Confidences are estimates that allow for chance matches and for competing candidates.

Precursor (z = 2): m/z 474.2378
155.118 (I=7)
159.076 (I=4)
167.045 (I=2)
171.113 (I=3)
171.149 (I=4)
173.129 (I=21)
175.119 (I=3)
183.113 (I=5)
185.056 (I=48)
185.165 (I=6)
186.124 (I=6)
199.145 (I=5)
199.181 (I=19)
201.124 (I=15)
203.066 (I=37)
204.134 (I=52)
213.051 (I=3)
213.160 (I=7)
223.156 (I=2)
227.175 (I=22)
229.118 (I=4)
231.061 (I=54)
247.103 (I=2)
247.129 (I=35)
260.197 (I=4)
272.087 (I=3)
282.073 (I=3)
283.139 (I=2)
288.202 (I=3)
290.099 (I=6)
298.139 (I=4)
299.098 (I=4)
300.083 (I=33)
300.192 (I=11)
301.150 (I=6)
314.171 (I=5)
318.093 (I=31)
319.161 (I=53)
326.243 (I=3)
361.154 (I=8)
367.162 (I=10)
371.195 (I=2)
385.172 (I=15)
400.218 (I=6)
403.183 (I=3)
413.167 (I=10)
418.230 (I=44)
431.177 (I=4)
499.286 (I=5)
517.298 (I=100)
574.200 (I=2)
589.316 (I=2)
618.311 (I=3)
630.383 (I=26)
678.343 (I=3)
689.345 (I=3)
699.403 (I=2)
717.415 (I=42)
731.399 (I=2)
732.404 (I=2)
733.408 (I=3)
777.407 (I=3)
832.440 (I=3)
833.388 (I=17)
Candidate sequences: {"DDSIVVDGK": "firm, 99%"}
Mods: none | Precursor mass error: +0.3 ppm | Cleavages seen: 7 of 8 | From protein: Glyceraldehyde-3-phosphate dehydrogenase (gap, O67161) | Residues: 62-70 | Taxon: Aquifex aeolicus | Order not fixed by the main ion series: G8-K9
Identified fragments:
204.13,y2
319.16,y3
418.23,y4
517.30,y5
630.38,y6
717.42,y7
832.44,y8
231.06,b2
318.09,b3
431.18,b4
186.12,y2-H2O
301.15,y3-H2O
400.22,y4-H2O
499.29,y5-H2O
699.40,y7-H2O
213.05,b2-H2O
300.08,b3-H2O
413.17,b4-H2O
203.07,a2
290.10,a3
403.18,a4
171.15,int VV-CO
173.13,int SI-CO
183.11,int SI-H2O
185.17,int IV-CO
199.15,int VV
201.12,int SI
213.16,int IV
300.19,int SIV
314.17,int VVD
371.20,int VVDG

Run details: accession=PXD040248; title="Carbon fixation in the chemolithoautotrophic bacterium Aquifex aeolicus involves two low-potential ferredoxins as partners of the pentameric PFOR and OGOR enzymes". Source organism: Aquifex aeolicus. Recorded for this sample: strain: VF5; material: cells; medium: SME mineral medium with thiosulfate under H2/CO2; time: late exponential phase; extract: total protein extract (5% SDS), S-Trap digestion. Digestion protease: trypsin. Spectra were acquired by HCD fragmentation; the instrument was Q Exactive.